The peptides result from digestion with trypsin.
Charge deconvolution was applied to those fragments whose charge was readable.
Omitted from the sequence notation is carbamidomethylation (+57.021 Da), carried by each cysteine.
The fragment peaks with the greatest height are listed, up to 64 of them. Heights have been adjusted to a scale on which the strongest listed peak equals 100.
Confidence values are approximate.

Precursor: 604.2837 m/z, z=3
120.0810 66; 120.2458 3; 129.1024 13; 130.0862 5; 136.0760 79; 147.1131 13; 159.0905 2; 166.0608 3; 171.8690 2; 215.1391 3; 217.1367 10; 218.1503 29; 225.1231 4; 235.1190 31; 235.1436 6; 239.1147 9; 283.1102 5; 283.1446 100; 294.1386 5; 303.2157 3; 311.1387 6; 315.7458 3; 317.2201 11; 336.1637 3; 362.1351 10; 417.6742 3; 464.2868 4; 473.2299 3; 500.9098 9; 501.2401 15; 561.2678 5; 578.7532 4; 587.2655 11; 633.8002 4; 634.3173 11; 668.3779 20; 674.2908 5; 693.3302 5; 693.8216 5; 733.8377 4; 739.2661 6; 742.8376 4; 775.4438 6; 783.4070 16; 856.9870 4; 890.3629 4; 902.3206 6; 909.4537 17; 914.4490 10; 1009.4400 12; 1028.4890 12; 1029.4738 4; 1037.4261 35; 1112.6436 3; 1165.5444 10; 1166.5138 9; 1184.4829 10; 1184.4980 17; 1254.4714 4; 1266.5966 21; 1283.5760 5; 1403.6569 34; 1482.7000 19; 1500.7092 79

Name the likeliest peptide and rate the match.
FYPHTHNMDGFFVAK
Reliability: secure, 99%
Not ruled out: -

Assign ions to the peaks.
{"147.1131": "y1", "218.1503": "y2", "317.2201": "y3", "464.2868": "y4", "668.3779": "y6", "783.4070": "y7", "914.4490": "y8", "1028.4890": "y9", "1165.5444": "y10", "1266.5966": "y11", "633.8002": "y11++", "1403.6569": "y12", "1500.7092": "y13", "500.9098": "y13+++", "311.1387": "b2", "674.2908": "b11++", "129.1024": "y1-H2O", "130.0862": "y1-NH3", "693.3302": "y12-H2O++", "693.8216": "y12-NH3++", "1482.7000": "y13-H2O", "283.1446": "a2", "235.1190": "int PH", "239.1147": "int HT", "473.2299": "int PHTH", "587.2655": "int PHTHN", "120.0810": "imm F", "136.0760": "imm Y", "501.2401": "y13+++ iso1"}